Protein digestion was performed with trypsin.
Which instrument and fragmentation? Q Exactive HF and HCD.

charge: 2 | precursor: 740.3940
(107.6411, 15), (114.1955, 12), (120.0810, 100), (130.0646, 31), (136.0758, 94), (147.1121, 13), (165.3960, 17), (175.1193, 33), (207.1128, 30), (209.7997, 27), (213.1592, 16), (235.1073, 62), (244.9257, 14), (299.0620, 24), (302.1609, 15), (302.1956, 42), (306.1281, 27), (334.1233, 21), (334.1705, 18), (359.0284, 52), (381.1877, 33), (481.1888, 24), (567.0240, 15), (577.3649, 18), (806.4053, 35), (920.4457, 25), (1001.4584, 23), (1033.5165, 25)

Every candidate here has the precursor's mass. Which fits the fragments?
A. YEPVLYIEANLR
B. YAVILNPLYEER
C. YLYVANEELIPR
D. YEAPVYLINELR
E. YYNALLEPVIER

Best fit: B
For the b and y ions, the match counts are 1 for A, 6 for B, 1 for C, 1 for D and 1 for E.

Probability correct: 0.99
Annotated peaks: {"y1": 175.1193, "y6": 806.4053, "y7": 920.4457, "y8": 1033.5165, "b2": 235.1073, "b3": 334.1705, "a2": 207.1128, "imm(Y)": 136.0758}